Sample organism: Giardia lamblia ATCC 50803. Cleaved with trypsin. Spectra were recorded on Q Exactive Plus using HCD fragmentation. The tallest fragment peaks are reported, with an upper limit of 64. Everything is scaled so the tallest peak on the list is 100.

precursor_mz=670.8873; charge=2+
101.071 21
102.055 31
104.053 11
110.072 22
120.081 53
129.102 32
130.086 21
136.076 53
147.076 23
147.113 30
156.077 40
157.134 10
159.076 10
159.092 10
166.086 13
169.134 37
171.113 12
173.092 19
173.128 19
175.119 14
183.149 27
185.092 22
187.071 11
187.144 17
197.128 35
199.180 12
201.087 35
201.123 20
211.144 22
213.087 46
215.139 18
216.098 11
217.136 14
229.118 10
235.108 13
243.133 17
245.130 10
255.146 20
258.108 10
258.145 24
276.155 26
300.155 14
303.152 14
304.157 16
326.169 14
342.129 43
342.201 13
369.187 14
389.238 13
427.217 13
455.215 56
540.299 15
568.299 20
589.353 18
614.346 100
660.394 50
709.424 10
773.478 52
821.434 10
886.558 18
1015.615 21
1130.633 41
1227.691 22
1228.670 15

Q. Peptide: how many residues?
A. It has 12 residues.

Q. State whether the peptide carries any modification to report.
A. Nope.

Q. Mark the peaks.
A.
  147.113 y1 +K
  276.155 y2 +E
  389.238 y3 +I
  589.353 y5 +SL
  660.394 y6 +A
  773.478 y7 +I
  886.558 y8 +L
  1015.615 y9 +E
  1130.633 y10 +D
  1227.691 y11 +P
  614.346 y11 2+
  211.144 b2 +IP
  326.169 b3 +D
  455.215 b4 +E
  568.299 b5 +L
  129.102 y1-H2O
  130.086 y1-NH3
  258.145 y2-H2O
  821.434 b8-H2O
  183.149 a2
  427.217 a4
  342.129 internal-PDE
  102.055 imm(E)

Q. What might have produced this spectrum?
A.
  IPDELIASLIEK 99%

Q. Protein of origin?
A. Replication factor C, sub 2 (GL50803_009287, A8BBR2, Giardia intestinalis), residues 249 to 260.

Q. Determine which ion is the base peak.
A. Peak m/z 614.346 -> y11 2+: the last 11 residues (PDELIASLIEK), charge 2+.

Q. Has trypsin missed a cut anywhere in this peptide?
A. Missed cleavages: none.